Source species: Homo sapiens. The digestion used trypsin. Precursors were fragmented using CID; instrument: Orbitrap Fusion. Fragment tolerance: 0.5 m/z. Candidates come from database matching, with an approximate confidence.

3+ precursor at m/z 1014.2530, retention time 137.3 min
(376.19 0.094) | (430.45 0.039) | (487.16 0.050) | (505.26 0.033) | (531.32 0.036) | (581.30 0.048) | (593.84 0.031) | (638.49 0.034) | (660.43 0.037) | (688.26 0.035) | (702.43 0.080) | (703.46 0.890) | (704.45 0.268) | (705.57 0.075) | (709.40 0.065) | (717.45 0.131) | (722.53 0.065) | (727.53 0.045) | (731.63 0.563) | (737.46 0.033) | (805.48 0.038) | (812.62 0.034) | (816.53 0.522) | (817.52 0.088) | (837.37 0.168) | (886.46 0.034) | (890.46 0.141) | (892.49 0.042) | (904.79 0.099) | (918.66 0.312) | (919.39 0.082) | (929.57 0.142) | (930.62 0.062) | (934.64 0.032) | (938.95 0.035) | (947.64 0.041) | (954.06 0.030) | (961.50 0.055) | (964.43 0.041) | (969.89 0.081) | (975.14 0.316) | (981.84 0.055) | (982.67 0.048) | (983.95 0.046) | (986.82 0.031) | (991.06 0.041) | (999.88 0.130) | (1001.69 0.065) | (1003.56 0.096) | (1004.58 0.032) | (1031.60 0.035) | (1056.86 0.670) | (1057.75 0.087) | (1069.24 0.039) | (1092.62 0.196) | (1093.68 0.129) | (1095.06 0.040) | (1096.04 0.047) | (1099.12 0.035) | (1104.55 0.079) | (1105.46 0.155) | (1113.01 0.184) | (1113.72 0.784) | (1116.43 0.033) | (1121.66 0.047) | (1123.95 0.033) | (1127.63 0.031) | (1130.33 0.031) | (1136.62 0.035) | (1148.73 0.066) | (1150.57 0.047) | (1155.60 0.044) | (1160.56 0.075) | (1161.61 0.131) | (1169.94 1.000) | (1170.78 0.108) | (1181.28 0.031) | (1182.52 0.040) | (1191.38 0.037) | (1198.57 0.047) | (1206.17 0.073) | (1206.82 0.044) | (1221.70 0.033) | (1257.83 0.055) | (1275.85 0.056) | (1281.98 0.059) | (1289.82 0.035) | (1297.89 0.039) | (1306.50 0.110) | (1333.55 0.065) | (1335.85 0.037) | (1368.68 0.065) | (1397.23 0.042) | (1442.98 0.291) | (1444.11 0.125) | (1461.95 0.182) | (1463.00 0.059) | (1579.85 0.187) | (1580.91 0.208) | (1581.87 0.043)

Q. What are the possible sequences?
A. (tmt)-SLTETELTK(tmt)PNYLYLLPTEK(tmt) [very high]

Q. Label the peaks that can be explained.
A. 376.19 (y1) | 505.26 (y2) | 531.32 (b3) | 660.43 (b4) | 703.46 (y4) | 704.45 (y4 isotope) | 731.63 (b9 2+) | 816.53 (y5) | 817.52 (y5 isotope) | 890.46 (b6) | 918.66 (b12 2+) | 929.57 (y6) | 930.62 (y6 isotope) | 975.14 (b13 2+) | 1003.56 (b7) | 1004.58 (b7 isotope) | 1056.86 (b14 2+) | 1092.62 (y7) | 1093.68 (y7 isotope) | 1104.55 (b8) | 1113.01 (b15 2+) | 1169.94 (b16 2+) | 1191.38 (y16 2+) | 1306.50 (y18 2+) | 1461.95 (b9) | 1463.00 (b9 isotope) | 1579.85 (y11) | 1580.91 (y11 isotope)

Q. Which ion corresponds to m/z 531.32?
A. m/z 531.32 represents b3, namely the first 3 residues (SLT), charge 1+.

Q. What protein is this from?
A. Oncostatin-M-specific receptor subunit beta (OSMR, Q99650), residues 826 to 845.

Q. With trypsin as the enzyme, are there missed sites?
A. No site was missed.